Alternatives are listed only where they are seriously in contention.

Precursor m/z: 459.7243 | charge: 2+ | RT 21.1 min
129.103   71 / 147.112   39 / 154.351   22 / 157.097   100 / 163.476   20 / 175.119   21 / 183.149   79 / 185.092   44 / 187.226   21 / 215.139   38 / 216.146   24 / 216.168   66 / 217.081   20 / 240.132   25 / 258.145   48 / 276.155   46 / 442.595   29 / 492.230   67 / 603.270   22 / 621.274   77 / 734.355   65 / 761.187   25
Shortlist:
1. SPIESEEK (prob. 99%)
Mods: none; Molecular formula: C38H63N9O17; Monoisotopic mass: 917.4342 Da; Precursor error: -0.2 ppm; Measured neutral mass: 917.434 Da
Fragment ions:
129.103   71 [y1-H2O] / 147.112   39 [y1] / 154.351   22 [none] / 157.097   100 [a2] / 163.476   20 [none] / 175.119   21 [none] / 183.149   79 [none] / 185.092   44 [b2] / 187.226   21 [none] / 215.139   38 [none] / 216.146   24 [none] / 216.168   66 [none] / 217.081   20 [internal ES] / 240.132   25 [none] / 258.145   48 [y2-H2O] / 276.155   46 [y2] / 442.595   29 [none] / 492.230   67 [y4] / 603.270   22 [none] / 621.274   77 [y5] / 734.355   65 [y6] / 761.187   25 [none]

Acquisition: Recorded for this sample: material: conidial surface peptides (trypsin shaving); medium: potato dextrose agar. The protease here was trypsin. The measurements were made on Q Exactive HF.